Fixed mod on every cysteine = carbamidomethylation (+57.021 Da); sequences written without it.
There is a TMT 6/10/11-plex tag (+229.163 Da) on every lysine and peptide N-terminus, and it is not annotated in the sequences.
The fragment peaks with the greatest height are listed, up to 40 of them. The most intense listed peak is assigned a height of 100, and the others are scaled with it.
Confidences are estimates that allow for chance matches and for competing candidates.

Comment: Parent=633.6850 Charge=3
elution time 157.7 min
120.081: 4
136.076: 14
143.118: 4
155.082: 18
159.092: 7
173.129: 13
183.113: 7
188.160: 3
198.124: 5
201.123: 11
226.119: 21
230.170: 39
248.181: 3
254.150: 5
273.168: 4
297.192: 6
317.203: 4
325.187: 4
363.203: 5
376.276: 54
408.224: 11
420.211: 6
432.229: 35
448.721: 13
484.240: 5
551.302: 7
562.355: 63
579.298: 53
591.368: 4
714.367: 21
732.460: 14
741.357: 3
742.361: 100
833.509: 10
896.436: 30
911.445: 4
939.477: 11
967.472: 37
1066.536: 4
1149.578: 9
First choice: SDFYPGAVTVAWK
Confidence: 0.99
Modifications: only the fixed ones
Theoretical neutral mass: 1898.0344 Da
Precursor error: -0.6 ppm
Matched intensity: 88%
Bonds covered: 10 of 12
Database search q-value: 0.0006
Measured neutral mass: 1898.033 Da
What each peak is: imm F (120.08), imm Y (136.08), int. PG (155.08), imm W (159.09), int. VT-CO (173.13), int. VT-H2O (183.11), int. VT (201.12), int. PGA (226.12), cleaved tag (230.17), y2-NH3(2+) (273.17), b1 (317.20), int. PGAV (325.19), y1 (376.28), b2 (432.23), a3 (551.30), y2 (562.36), b3 (579.30), a4 (714.37), y4 (732.46), b4 (742.36), y5 (833.51), b6 (896.44), a7 (939.48), b7 (967.47), b8 (1066.54), b9-H2O (1149.58)

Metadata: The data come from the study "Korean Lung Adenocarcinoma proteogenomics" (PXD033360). The origin of the sample is Homo sapiens. Sample details: material: lung tissue; clinical group: never-smoker lung adenocarcinoma without EGFR or ALK alteration; extract: tryptic peptides, high-pH reversed-phase fraction, global proteome; fraction: 10. Proteolysis was carried out with trypsin. Note that the data were acquired on Q Exactive with HCD fragmentation.